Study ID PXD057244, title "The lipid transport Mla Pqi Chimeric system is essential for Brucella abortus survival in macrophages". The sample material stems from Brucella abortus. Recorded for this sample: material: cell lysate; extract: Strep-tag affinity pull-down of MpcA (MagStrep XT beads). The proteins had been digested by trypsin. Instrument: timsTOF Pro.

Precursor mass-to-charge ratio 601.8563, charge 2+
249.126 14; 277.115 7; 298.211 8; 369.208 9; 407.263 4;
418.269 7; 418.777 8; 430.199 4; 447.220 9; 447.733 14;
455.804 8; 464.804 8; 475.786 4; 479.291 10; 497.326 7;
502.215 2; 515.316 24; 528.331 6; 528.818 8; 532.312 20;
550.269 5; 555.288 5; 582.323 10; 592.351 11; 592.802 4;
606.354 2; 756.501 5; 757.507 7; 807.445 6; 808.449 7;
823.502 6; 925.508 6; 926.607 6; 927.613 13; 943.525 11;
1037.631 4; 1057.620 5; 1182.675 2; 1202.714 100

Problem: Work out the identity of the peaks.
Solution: a(2) (249.126), b(2) (277.115), y(8) 2+ (407.263), y(4) (418.269), b(4) (447.220), y(5) (515.316), y(10) 2+ (528.331), b(10) 2+ (528.818), y(7) (756.501), b(9)-H2O (925.508), y(9) (926.607), b(9) (943.525), y(10)-H2O (1037.631), parent (1202.714)

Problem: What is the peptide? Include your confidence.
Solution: FELGIKPASLK
Match confidence: 90%
Other contenders: -

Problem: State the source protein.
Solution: Citramalate synthase (BruAb1_0698, Q57E61), residues 261 to 271.

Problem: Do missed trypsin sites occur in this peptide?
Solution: Zero missed sites.

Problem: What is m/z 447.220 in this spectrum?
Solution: At m/z 447.220 the ion is b(4), which denotes the first 4 residues (FELG), charge 1+.

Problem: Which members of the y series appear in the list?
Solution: y4, y5, y7, y8, y9 and y10.